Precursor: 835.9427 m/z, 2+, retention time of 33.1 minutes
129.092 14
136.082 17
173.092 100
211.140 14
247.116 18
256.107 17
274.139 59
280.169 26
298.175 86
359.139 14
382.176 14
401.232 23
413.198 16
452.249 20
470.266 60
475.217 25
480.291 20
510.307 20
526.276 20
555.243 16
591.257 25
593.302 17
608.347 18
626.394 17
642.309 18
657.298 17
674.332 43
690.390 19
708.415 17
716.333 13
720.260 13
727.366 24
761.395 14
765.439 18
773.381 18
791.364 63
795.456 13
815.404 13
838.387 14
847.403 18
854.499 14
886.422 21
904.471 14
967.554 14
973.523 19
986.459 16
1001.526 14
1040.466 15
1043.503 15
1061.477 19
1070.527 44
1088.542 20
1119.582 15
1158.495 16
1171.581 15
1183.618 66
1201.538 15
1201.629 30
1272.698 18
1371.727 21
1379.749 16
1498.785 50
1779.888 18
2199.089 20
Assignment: DIVM[+15.9949]TQSPLSLPVTPG [very likely, 90%]
Intensity explained: 47%
Bond coverage: 7 of 15
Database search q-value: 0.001
Source protein: Immunoglobulin kappa variable 2D-28 (IGKV2D-28, P01615)
Identified fragments: y2+ at 173.092, y3+ at 274.139, SPL-H2O internal at 280.169, SPL internal at 298.175, y5-H2O+ at 452.249, y5+ at 470.266, b4+ at 475.217, b7-CH4SO+ at 727.366, y8-H2O+ at 765.439, b7+ at 791.364, y10+ at 967.554, b10-H2O+ at 1070.527, b10+ at 1088.542, b11-H2O+ at 1183.618, b11+ at 1201.629, b13-H2O+ at 1379.749, b14+ at 1498.785

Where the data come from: The sample was prepared from Homo sapiens. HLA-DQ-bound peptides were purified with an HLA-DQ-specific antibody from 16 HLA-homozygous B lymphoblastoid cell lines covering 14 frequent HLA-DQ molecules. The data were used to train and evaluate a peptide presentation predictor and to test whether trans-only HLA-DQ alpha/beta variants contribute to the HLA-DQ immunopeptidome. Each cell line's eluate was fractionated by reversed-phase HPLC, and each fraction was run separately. Experimental condition: run type: fraction series; strain: IHW09093; material: HLA-homozygous B lymphoblastoid cells; medium: RPMI with 15% fetal bovine serum and sodium pyruvate; extract: HLA-DQ-bound peptides (SPVL3 antibody affinity eluate); fraction: RP-HPLC fraction 23. The spectra come from peptides that were not subjected to protease digestion. Instrument for these spectra: TripleTOF 5600.